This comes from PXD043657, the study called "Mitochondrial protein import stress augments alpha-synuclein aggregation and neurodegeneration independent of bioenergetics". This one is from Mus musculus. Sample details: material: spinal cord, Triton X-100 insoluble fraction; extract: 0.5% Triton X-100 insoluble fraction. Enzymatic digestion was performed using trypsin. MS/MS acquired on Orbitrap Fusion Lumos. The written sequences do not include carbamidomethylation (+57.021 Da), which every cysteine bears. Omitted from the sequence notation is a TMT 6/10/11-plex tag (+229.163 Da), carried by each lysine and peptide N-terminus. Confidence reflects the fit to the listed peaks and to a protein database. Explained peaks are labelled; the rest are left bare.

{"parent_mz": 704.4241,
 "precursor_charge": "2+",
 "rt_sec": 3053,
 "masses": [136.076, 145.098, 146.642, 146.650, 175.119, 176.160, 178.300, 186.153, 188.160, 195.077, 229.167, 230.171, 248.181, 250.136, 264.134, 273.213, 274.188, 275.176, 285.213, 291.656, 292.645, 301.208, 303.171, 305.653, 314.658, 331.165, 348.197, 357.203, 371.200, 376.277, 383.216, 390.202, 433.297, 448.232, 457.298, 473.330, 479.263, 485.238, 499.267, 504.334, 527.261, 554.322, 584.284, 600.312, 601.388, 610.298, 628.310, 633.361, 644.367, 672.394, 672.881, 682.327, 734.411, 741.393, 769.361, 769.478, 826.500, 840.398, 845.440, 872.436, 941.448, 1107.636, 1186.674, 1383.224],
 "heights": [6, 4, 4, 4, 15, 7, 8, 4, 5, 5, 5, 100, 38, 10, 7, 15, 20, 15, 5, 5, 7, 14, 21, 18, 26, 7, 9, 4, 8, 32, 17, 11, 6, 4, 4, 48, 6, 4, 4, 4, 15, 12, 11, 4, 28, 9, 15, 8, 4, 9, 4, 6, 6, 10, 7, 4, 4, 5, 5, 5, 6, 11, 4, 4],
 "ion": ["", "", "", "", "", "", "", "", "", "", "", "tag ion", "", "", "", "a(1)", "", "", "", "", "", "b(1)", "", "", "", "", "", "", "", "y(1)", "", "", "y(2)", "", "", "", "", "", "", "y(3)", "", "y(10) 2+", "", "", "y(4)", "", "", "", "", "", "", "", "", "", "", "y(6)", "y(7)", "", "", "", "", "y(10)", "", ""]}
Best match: APPSGPAPAGK
Confidence in the match: 99%
Next best: none
Chemical formula: C58[13C]8H108N14[15N]2O17 | Calculated mass: 1406.8287 Da | Error: +3.5 ppm | Explained intensity: 32% | Bond coverage: 7 of 10 | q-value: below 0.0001 | Order taken from the database: P2-S4, P6-A7